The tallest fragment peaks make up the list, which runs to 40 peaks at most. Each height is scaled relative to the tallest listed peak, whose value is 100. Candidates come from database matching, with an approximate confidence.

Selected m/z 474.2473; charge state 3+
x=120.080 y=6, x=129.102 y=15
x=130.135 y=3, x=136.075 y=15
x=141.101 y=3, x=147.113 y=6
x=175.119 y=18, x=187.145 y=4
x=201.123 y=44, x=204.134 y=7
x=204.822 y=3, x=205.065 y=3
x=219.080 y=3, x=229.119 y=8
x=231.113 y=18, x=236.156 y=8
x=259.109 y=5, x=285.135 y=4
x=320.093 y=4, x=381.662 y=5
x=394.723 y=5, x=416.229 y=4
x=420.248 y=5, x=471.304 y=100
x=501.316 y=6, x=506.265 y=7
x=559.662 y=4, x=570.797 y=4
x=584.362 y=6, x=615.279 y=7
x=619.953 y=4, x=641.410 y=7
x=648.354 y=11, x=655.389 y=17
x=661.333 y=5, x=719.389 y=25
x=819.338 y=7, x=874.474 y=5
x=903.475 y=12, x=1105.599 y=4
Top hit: QFEIDM[+15.9949]GIPAKR, probable, 90%
Modifications: oxidation on M6; Molecular formula: C62H101N17O19S; Theoretical neutral mass: 1419.7180 Da; Precursor error: +1.4 ppm; Cleavages seen: 5 of 11
Labelled peaks: y4 at 471.304, int. ID-CO at 201.123, y1 at 175.119, y8 at 903.475, y4++ at 236.156, int. ID at 229.119, b5-H2O at 615.279, b7-H2O at 819.338, y6 at 641.410, imm. F at 120.080, y7++ at 394.723, b2-NH3 at 259.109, int. DM[+15.9949]G at 320.093, int. M[+15.9949]G at 205.065

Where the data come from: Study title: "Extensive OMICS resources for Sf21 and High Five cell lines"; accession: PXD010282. Species listed for the study: Spodoptera frugiperda and Trichoplusia ni. Sample conditions: strain: High Five; material: cells; extract: tryptic peptides, high pH reversed-phase prefractionated; method: MaxQuant Andromeda peak list, HCD FTMS. Proteolysis: trypsin. Note that fragments of known charge are reported as if singly charged.